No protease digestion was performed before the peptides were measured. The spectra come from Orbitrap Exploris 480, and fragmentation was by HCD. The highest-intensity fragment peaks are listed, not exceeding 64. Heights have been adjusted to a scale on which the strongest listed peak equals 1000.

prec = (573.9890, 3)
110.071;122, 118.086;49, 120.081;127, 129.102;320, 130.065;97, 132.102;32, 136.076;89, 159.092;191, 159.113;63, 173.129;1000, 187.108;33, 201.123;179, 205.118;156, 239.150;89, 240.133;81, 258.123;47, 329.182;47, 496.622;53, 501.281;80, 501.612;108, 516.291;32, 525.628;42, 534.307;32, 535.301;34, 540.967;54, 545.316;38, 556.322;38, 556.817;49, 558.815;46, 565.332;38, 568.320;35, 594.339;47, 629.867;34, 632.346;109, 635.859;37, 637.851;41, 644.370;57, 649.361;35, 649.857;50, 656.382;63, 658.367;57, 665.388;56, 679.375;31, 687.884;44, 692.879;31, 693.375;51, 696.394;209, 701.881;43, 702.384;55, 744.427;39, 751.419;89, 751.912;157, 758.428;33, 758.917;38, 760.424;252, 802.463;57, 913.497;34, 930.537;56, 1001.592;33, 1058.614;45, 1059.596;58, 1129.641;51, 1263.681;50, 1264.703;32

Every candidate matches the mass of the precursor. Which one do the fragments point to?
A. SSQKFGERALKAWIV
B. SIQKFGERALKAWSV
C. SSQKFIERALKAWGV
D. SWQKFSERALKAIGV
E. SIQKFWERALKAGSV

B: SIQKFGERALKAWSV.

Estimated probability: 99%
Ion assignments: y1 = 118.086 | Imm-F = 120.081 | Imm-W = 159.092 | a2 = 173.129 | y2-H2O = 187.108 | b2 = 201.123 | y2 = 205.118 | internal AW = 258.123 | b3 = 329.182 | b10-H2O^2+ = 556.817 | y10^2+ = 558.815 | p-NH3^3+ = 568.320 | b11^2+ = 629.867 | y11^2+ = 632.346 | b12-H2O^2+ = 656.382 | b12^2+ = 665.388 | y12-NH3^2+ = 687.884 | y12^2+ = 696.394 | y13-H2O^2+ = 751.419 | y13-NH3^2+ = 751.912 | b13^2+ = 758.428 | y13^2+ = 760.424 | y9 = 1059.596 | y11 = 1263.681